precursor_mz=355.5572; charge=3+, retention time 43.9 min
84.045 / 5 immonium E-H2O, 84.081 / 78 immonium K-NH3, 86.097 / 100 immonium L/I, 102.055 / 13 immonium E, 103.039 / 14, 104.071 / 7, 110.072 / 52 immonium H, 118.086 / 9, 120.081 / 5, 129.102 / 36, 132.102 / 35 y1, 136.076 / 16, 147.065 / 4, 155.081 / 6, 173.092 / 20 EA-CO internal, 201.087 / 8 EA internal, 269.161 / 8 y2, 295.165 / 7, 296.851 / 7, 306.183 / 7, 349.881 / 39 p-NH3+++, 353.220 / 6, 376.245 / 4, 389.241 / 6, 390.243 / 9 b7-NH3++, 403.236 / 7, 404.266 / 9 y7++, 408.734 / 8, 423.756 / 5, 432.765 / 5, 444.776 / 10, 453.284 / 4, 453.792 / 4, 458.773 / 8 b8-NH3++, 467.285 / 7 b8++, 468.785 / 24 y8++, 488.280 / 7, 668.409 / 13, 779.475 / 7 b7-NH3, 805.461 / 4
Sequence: KEAVRLVHL
Confidence: medium, 80%
Other contenders: KLSPRTIHL (very low, 20%)

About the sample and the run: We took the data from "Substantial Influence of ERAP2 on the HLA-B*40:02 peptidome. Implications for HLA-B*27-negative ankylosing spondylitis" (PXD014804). The sample originates from Homo sapiens. Sample conditions: strain: HMy2.C1R transfected with HLA-B*40:02; material: B lymphoblastoid cells; extract: HLA class I-bound peptides (W6/32 immunoaffinity, acid elution). The peptides were measured without protease digestion. The instrument was Q Exactive, and the fragmentation method was HCD.